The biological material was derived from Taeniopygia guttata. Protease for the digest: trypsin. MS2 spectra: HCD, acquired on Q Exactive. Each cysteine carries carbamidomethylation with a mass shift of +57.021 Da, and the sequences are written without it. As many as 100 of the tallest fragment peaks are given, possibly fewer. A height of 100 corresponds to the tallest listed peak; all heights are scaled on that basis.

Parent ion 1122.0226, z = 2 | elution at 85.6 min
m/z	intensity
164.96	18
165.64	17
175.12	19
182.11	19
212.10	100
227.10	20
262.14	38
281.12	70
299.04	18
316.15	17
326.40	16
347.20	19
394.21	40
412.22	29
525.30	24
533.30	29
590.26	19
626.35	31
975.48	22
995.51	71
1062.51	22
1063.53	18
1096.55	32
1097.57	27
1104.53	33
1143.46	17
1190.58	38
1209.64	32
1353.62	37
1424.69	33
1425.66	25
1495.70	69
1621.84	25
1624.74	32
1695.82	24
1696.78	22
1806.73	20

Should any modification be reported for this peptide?
Yes. Modification list: oxidation on M4.

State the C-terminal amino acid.
R, arginine.

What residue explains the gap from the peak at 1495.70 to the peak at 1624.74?
They sit 129.04 apart, and that matches glutamate (E) (residue mass 129.04).

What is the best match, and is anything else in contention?
1. LSEM(+15.99)AAEAAYQSGADQASVTAR, probability 90%

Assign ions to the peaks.
1495.70 [y15+], 1190.58 [y12+], 1353.62 [y13+], 1424.69 [y14+], 1624.74 [y16+], 533.30 [y5+], 1695.82 [y17+], 1062.51 [y11+], 975.48 [y10+], 347.20 [y3+], 175.12 [y1+]

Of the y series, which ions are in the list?
y1, y3, y5, y10, y11, y12, y13, y14, y15, y16 and y17.

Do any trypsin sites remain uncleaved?
Missed cleavages: none.

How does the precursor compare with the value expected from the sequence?
Calculated m/z 1122.0159 implies an error of +6.0 ppm.